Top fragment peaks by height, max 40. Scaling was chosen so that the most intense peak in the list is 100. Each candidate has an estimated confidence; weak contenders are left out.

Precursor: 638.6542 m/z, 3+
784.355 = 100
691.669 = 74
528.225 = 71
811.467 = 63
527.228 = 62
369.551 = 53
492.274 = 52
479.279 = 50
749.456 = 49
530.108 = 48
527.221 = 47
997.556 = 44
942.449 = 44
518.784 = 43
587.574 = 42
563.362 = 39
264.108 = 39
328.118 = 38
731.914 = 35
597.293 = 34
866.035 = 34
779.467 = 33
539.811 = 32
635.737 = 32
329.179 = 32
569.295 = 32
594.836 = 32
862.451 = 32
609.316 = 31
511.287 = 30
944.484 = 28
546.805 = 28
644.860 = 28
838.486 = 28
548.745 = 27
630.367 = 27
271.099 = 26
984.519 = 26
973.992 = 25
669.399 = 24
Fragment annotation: y2 +DH at 271.10; y6 at 527.22; y9 +SVA at 784.36; b5 at 563.36; b8^2+ +QEY at 492.27; b10^2+ +FS at 609.32
Candidates, best first:
  ALHKLQEYFSVAAGAGDH (confidence 0.90)
Chemical formula: C86H128N24O26
Explained intensity: 18%
Observed mass: 1912.941 Da
Order not fixed by the main ion series: A1-L5, Q6-Y8, V11-A12, A13-G16, D17-H18

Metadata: Organism of origin: Mus musculus. Experimental condition: material: hippocampus; extract: endogenous peptide extract. The samples were not digested with a protease. Instrument for these spectra: timsTOF HT.